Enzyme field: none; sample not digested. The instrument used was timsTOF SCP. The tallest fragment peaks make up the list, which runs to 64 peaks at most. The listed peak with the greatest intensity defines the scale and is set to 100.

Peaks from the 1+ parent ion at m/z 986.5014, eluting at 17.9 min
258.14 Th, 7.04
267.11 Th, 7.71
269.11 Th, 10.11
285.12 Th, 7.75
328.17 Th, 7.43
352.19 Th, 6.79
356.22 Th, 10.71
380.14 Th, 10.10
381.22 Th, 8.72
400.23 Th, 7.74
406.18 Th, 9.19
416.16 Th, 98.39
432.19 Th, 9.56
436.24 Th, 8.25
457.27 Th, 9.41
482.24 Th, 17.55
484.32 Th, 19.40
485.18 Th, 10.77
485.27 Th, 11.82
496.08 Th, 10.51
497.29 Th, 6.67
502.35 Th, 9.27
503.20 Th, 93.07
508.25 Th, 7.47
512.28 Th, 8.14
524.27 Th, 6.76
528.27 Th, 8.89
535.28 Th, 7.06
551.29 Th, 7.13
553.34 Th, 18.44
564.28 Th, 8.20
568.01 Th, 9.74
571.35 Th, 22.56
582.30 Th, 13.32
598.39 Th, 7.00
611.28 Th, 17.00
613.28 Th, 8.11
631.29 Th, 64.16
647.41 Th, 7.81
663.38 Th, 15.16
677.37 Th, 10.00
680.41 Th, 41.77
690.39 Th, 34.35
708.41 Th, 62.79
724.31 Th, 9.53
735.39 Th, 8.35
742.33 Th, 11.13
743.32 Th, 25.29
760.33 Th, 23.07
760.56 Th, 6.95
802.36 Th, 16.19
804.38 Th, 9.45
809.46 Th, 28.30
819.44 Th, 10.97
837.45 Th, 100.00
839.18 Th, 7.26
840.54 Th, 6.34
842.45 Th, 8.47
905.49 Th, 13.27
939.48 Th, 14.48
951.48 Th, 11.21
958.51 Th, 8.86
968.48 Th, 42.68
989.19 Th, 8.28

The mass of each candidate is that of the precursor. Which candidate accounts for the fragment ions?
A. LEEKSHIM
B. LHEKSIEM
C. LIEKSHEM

Option C. The number of matched b and y ions is 1 for A, 2 for B and 9 for C.

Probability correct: 0.99
Ions assigned: 258.14 (int EK); 267.11 (int HE); 356.22 (b3+); 416.16 (y3+); 482.24 (int EKSH); 484.32 (b4+); 485.18 (y4-H2O+); 503.20 (y4+); 553.34 (b5-H2O+); 571.35 (b5+); 613.28 (y5-H2O+); 631.29 (y5+); 680.41 (a6+); 690.39 (b6-H2O+); 708.41 (b6+); 742.33 (y6-H2O+); 743.32 (y6-NH3+); 760.33 (y6+); 809.46 (a7+); 819.44 (b7-H2O+); 837.45 (b7+); 968.48 (parent-H2O+)